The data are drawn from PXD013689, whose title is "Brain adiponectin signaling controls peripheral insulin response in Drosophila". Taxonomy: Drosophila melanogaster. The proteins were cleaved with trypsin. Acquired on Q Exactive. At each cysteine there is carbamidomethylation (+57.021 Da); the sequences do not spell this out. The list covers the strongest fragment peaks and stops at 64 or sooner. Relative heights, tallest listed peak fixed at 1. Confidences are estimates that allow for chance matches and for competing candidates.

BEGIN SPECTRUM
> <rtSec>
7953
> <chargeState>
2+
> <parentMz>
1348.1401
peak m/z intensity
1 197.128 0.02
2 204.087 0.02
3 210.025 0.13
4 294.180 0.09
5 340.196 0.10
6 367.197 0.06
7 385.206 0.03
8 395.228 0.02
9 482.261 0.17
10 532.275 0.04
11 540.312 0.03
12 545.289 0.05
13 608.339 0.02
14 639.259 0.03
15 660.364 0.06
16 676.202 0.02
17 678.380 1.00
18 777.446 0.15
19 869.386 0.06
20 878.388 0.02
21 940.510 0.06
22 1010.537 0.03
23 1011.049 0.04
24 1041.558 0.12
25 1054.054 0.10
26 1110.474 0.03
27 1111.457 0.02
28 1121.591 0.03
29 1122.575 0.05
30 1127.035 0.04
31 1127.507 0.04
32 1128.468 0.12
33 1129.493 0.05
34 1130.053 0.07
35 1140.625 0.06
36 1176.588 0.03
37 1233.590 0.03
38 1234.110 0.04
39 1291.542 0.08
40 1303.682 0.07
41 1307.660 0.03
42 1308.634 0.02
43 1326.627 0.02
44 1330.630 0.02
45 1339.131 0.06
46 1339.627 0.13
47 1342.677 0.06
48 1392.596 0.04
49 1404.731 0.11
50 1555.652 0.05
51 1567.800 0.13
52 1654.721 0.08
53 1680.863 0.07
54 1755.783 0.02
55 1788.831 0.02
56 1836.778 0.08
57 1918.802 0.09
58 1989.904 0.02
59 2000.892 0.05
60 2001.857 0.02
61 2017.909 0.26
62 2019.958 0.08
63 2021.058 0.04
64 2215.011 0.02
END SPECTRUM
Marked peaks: 294.180 [y2 +FK], 395.228 [y3 +T], 482.261 [y4 +S], 678.380 [y6 +PV], 777.446 [y7 +V], 940.510 [y8 +Y], 1041.558 [y9 +T], 1140.625 [y10 +V], 1303.682 [y11 +Y], 1404.731 [y12 +T], 1567.800 [y13 +Y], 1680.863 [y14 +L], 1010.537 [y17(2+) +PNK], 1054.054 [y18(2+) +S], 1233.590 [y21(2+) +DED], 676.202 [b6], 1128.468 [b10], 1291.542 [b11 +Y], 1392.596 [b12 +T], 1555.652 [b13 +Y], 1654.721 [b14 +V], 1755.783 [b15 +T], 878.388 [b15(2+)], 1918.802 [b16 +Y], 2017.909 [b17 +V], 660.364 [y6-H2O], 1110.474 [b10-H2O], 1111.457 [b10-NH3], 869.386 [b15-H2O(2+)], 2000.892 [b17-NH3], 1989.904 [a17], 1339.131 [precursor-H2O(2+)], 1339.627 [precursor-NH3(2+)], 197.128 [int(VP)], 340.196 [int(PNK)], 385.206 [int(PVST)], 532.275 [int(PVSTF)]
Best candidate: NDDEDSPNKLYTYVTYVPVSTFK
Confidence: near certain, 99%
Mods: none; Share of listed intensity explained: 76%; Bonds covered: 15 of 22; Protein match: Large ribosomal subunit protein eL31 (RpL31, Q9V597); Protein positions: 90-112; Species: Drosophila melanogaster; Stretches of unproven order: N1-D2, D3-D5, P7-K9, P18-V19, F22-K23